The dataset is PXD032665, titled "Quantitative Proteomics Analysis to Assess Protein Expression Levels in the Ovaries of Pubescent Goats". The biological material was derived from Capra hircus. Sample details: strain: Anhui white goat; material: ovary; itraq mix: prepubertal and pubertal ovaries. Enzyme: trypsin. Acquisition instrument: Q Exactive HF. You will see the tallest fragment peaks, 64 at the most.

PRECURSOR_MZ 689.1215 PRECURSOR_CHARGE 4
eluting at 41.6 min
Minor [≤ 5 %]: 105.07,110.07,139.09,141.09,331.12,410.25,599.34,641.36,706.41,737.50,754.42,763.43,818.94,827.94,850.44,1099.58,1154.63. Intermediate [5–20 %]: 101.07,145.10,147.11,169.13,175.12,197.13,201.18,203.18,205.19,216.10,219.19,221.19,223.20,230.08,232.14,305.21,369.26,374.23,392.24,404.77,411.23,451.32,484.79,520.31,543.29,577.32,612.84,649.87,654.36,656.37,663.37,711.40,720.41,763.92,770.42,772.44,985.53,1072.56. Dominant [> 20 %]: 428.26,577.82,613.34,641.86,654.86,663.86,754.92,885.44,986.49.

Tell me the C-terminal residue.
Arginine, i.e. R.

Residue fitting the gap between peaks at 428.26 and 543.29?
The two peaks differ by 115.03; this matches aspartate (D), residue mass 115.03.

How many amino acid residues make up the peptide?
20 amino acid residues.

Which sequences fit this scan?
[iTRAQ8plex]-K[iTRAQ8plex]AC[Carbamidomethyl]ADATLSQITN[Deamidated]NIDPVGR
Posterior probability: 98%

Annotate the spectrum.
* 101.07 = immonium Q
* 169.13 = PV-CO internal
* 175.12 = y1
* 197.13 = PV internal
* 216.10 = SQ internal
* 230.08 = N[Deamidated]N internal
* 232.14 = y2
* 331.12 = TN[Deamidated]N internal
* 369.26 = b1 2+
* 404.77 = b2 2+
* 410.25 = y4-H2O
* 411.23 = y4-NH3
* 428.26 = y4
* 484.79 = b3 2+
* 520.31 = b4 2+
* 543.29 = y5
* 577.82 = b5 2+
* 613.34 = b6 2+
* 654.86 = b7-H2O 2+
* 656.37 = y6
* 663.86 = b7 2+
* 711.40 = b8-H2O 2+
* 720.41 = b8 2+
* 737.50 = b1
* 754.92 = b9-H2O 2+
* 763.92 = b9 2+
* 770.42 = y7
* 818.94 = b10-H2O 2+
* 827.94 = b10 2+
* 885.44 = y8
* 986.49 = y9
* 1099.58 = y10
* 1154.63 = b5

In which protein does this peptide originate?
G protein subunit beta 1 (GNB1, A0A452E4A8), residues 8 to 27.

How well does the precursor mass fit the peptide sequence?
Computed m/z 689.1233, giving -2.5 ppm error.